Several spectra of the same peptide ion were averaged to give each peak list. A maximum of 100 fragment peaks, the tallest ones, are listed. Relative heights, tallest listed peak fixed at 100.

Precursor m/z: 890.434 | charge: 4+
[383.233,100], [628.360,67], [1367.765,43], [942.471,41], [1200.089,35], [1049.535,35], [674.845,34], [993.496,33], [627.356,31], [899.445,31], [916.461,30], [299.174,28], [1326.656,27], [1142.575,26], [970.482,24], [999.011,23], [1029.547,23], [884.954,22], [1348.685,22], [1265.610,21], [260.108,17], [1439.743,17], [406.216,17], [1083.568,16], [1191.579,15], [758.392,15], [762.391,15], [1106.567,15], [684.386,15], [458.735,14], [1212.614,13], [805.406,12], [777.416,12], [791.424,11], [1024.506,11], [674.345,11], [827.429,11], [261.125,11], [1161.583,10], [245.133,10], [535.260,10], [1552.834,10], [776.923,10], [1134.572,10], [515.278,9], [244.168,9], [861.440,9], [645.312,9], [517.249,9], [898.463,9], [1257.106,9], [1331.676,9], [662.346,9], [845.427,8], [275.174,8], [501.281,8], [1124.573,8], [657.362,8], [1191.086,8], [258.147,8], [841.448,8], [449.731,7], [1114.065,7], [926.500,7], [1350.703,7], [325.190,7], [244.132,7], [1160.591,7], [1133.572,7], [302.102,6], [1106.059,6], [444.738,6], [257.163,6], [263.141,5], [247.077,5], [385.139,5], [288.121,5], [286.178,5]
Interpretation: MQKEQLSALMDGETLDSELLNELAHNLEMQK (99%)
Monoisotopic mass: 3557.7052 Da | Share of listed intensity explained: 54% | Backbone bonds with an ion: 26 of 30 | Order not fixed by the main ion series: M1-Q2, K3-E4, N26-L27, Q30-K31
Fragment ions:
245.133 internal-LM
247.077 internal-MD
257.163 y2-H2O
258.147 y2-NH3
260.108 b2
275.174 y2
288.121 internal-GET
302.102 internal-DGE
406.216 y3
449.731 b8-H2O(2+)
458.735 b8(2+)
515.278 b9(2+)
517.249 b4
535.260 y4
645.312 b5
758.392 b6
762.391 y6
776.923 y13(2+)
777.416 y13(2+) isotope
827.429 b7-H2O
841.448 y14(2+)
845.427 b7
884.954 y15(2+)
898.463 b8-H2O
899.445 y7
916.461 b8
942.471 y16(2+)
970.482 y8
999.011 y17(2+)
1029.547 b9
1049.535 y18(2+)
1083.568 y9
1114.065 y19(2+)
1133.572 y20-H2O(2+)
1142.575 y20(2+)
1160.591 b10
1191.086 y21-H2O(2+)
1191.579 y21-NH3(2+)
1200.089 y21(2+)
1212.614 y10
1257.106 y22-NH3(2+)
1265.610 y22(2+)
1326.656 y11
1439.743 y12
1552.834 y13

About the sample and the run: This one is from Escherichia coli. The fragmentation method was HCD.